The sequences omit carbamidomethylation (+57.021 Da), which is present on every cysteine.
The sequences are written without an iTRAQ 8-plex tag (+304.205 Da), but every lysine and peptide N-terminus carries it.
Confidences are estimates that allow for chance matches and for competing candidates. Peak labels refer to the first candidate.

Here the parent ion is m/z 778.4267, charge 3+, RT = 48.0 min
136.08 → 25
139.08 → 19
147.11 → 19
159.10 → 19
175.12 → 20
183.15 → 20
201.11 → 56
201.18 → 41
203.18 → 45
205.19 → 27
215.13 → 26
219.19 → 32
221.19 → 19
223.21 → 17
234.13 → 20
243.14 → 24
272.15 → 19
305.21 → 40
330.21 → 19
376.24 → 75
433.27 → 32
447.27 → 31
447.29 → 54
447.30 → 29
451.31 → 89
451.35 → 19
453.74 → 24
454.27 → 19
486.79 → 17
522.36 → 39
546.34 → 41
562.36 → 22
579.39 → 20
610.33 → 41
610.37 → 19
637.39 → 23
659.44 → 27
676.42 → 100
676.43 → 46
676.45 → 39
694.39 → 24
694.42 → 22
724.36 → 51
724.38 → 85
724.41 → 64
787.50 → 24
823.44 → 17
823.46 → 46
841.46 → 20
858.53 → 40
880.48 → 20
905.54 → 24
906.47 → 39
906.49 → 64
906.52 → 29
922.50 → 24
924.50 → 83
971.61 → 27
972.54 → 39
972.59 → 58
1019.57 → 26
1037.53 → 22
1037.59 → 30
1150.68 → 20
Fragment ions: y1 451.31, b4 724.38, b6 924.50, b1 376.24, b6-H2O 906.49, b2 447.29, b5 823.46, y3 676.43, cleaved tag 305.21, b7 1037.59, b7-H2O 1019.57, immonium Y 136.08, y5 922.50, y2-NH3 562.36, b8 1150.68, y3-NH3++ 330.21
Sequence: AAYNVTLLNFMDPQK
Probability: 0.99
Molecular formula: C92[13C]14H169N25[15N]2O29S
Calculated mass: 2332.2711 Da
Precursor error: -5.5 ppm
Explained intensity: 34%
From protein: Alpha-ketoglutarate-dependent dioxygenase FTO (FTO, A0ABI7W0K1)
Order taken from the database: Y3-N4, N9-F10, M11-D12, P13-Q14

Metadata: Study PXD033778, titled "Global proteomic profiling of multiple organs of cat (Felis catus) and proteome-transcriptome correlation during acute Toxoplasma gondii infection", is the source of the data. Organism of origin: Felis catus. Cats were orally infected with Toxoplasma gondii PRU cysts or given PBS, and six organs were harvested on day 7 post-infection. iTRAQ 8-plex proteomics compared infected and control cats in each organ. Sample conditions: time: 7 days post-infection. Proteins were subjected to digestion with trypsin. Analysis was carried out on TripleTOF 5600.